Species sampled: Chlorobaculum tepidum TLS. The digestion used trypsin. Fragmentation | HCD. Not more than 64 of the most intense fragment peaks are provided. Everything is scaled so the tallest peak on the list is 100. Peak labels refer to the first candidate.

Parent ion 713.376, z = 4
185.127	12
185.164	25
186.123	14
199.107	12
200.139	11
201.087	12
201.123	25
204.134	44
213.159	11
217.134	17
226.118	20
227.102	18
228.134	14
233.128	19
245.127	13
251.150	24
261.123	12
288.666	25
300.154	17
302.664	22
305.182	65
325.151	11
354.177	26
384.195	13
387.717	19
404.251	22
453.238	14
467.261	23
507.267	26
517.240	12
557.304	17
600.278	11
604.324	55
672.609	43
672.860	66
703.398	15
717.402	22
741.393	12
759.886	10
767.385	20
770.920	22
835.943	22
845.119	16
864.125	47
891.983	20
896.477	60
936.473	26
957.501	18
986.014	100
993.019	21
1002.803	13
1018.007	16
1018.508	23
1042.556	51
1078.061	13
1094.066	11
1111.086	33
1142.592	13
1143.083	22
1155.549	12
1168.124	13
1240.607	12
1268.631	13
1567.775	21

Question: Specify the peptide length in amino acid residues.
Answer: 27 residues in total.

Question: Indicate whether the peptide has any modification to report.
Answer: No modification to report.

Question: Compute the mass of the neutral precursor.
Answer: In daltons, 2849.475, from (m/z − 1.00728) × 4.

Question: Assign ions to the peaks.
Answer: 204.134 [y2+ +GK], 305.182 [y3+ +T], 404.251 [y4+ +V], 604.324 [y6+ +AE], 703.398 [y7+ +V], 770.920 [y15++], 891.983 [y17++ +IE], 957.501 [y18++ +M], 986.014 [y19++ +G], 1042.556 [y20++ +I], 1111.086 [y21++ +H], 845.119 [y24+++ +AQI], 864.125 [y25+++ +G], 896.477 [y26+++ +P], 672.609 [y26++++], 261.123 [b2+ +YP], 517.240 [b5+ +GAQ], 767.385 [b7+ +IH], 384.195 [b7++], 1018.007 [b19++], 186.123 [y2-H2O+], 233.128 [a2+], 185.164 [int. IV-CO], 201.087 [int. AE], 201.123 [int. VT], 213.159 [int. IV], 226.118 [int. PGA], 251.150 [int. IH], 300.154 [int. IEG], 354.177 [int. PGAQ], 467.261 [int. PGAQI], 672.860 [y26++++ M+1], 1018.508 [b19++ M+1]

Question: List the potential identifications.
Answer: YPGAQIHIGMIEGRPGVEEIVAEVTGK [0.99]